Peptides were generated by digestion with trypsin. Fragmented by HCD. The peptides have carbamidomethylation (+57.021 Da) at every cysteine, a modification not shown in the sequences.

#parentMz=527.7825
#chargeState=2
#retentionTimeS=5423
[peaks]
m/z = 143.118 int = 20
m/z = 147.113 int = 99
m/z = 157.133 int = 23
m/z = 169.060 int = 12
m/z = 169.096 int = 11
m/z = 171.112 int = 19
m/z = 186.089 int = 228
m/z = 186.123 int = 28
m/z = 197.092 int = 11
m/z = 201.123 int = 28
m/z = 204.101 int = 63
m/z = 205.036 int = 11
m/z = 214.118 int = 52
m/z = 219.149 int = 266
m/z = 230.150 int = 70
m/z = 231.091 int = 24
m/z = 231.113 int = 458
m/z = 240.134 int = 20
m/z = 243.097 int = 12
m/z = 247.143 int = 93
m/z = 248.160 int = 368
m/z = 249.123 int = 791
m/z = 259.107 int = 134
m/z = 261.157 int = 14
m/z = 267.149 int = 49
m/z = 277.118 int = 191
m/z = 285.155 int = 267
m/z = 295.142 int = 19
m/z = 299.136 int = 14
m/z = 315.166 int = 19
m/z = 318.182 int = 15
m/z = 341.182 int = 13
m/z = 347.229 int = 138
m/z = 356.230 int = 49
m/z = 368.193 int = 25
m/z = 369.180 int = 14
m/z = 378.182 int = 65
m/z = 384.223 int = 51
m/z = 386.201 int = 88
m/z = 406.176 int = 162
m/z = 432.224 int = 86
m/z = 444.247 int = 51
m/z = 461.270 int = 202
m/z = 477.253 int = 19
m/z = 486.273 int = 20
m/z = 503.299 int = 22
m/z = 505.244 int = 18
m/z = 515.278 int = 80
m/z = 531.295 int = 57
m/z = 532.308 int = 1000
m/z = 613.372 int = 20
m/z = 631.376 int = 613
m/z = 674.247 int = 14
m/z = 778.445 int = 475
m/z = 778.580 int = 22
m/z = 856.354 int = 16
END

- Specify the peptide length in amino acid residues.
  9 residues long.

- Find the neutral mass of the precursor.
  It is 1053.550 Da, since (m/z − 1.00728) × 2 gives that value.

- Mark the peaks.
  y1 = 147.113, y2 = 248.160, y3 = 347.229, y4 = 461.270, y5 = 532.308, y6 = 631.376, y7 = 778.445, b2 = 277.118, y2-H2O = 230.150, y4-NH3 = 444.247, y5-NH3 = 515.278, y6-H2O = 613.372, b2-H2O = 259.107, b3-H2O = 406.176, b4-H2O = 505.244, a2 = 249.123, internal VA-CO = 143.118, internal VA = 171.112, internal AN = 186.089, internal NV-CO = 186.123, internal VT = 201.123, internal NV = 214.118, internal FV-CO = 219.149, internal FV = 247.143, internal FF-CO = 267.149, internal VAN = 285.155, internal FF = 295.142, internal NVT = 315.166, internal FVA = 318.182, internal VANV = 384.223, internal ANVT = 386.201, internal FVAN = 432.224

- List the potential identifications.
  EFFVANVTK
Posterior probability: 99%

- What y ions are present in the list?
  y1, y2, y3, y4, y5, y6 and y7.

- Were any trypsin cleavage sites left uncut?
  No.